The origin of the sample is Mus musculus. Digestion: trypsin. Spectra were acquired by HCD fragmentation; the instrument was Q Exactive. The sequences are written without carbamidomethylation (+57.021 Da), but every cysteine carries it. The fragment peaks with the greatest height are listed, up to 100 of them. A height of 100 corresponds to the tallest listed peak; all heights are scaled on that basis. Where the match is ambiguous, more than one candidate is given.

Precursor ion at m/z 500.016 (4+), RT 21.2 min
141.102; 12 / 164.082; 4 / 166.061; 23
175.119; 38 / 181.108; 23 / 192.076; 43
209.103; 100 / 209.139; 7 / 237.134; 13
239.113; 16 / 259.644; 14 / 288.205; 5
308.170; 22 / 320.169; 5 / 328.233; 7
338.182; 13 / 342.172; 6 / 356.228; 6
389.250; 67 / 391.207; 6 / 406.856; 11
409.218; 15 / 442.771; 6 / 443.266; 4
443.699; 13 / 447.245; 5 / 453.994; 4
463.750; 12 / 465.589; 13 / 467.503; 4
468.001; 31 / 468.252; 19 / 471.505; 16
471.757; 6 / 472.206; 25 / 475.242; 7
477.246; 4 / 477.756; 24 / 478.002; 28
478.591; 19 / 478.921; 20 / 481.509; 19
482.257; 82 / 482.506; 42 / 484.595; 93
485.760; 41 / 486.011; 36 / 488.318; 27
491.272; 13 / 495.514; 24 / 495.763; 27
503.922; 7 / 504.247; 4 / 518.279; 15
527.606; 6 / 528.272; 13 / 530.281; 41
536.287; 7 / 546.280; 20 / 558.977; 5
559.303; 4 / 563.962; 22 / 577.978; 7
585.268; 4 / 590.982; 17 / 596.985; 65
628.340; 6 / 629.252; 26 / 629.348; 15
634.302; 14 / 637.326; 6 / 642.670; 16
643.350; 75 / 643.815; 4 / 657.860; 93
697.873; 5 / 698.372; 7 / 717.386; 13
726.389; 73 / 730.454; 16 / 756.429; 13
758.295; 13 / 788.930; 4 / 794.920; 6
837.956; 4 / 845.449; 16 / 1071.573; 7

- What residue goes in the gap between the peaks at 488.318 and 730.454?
  Delta = 242.136; match: lysine (K) with a diglycine remnant of ubiquitin (residue mass 242.138).

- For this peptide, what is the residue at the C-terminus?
  Residue: arginine (R).

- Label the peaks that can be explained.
  y1 +R = 175.12 | y2 +L = 288.21 | y3 +T = 389.25 | y4 +V = 488.32 | y5 +K[GG] = 730.45 | y8 +PED = 1071.57 | y8^2 = 536.29 | y10^2 +SR = 657.86 | y11^2 +H = 726.39 | y11^3 = 484.60 | y12^2 +H = 794.92 | y12^3 = 530.28 | y13^2 +T = 845.45 | y13^3 = 563.96 | y14^3 +V = 596.99 | y15^3 +H = 642.67 | y15^4 = 482.26 | b2 +AH = 209.10 | b3 +V = 308.17 | b4 +T = 409.22 | b5 +H = 546.28 | b6^2 +H = 342.17 | b11^2 = 634.30 | b12^3 +K[GG] = 503.92 | y11-18^2 = 717.39 | b4-18 = 391.21 | b5-18 = 528.27 | a2 = 181.11 | parent-18^4 = 495.51 | parent-17^4 = 495.76 | internal-HV-28 = 209.14 | internal-HV = 237.13 | internal-TH = 239.11 | internal-HVT-18 = 320.17 | internal-HVT = 338.18 | internal-HVTH = 475.24 | y15^4 13C = 482.51

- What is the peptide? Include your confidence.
  AHVTHHSRPEDK[GG]VTLR
Match probability: 99%
Could also be: n/a